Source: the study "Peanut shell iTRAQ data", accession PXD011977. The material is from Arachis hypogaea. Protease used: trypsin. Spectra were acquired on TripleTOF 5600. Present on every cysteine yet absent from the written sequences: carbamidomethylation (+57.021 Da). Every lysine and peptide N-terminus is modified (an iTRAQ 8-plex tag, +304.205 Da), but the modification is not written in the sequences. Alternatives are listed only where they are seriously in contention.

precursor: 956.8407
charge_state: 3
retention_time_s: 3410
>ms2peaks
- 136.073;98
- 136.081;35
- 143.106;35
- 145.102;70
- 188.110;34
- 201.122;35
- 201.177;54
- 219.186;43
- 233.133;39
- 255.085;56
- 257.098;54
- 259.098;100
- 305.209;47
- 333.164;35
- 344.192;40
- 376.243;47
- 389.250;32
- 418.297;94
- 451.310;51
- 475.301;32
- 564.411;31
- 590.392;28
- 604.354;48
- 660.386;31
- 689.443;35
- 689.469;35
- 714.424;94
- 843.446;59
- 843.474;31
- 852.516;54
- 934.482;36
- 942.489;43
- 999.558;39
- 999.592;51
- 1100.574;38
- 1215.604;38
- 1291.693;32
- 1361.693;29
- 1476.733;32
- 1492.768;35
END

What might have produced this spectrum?
VSVVYFYETNFDSAVEPLDTIR
Assignment confidence: 0.99

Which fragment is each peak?
136.073 immonium Y, 714.424 y6, 843.446 y7, 852.516 b5, 999.592 b6, 1215.604 y11, 1100.574 y10, 689.443 b4, 389.250 y3, 1291.693 b8, 1476.733 y13, 590.392 b3

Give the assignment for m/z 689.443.
The ion b4 gives the peak at m/z 689.443; it corresponds to the first 4 residues (VSVV), charge 1+.

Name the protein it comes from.
Fe2OG dioxygenase domain-containing protein (Ahy_B01g052849, A0A445AQL0), residues 76 to 97.

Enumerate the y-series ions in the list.
y3, y6, y7, y10, y11 and y13.

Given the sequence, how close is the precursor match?
Expected m/z 956.8251; deviation +16.3 ppm.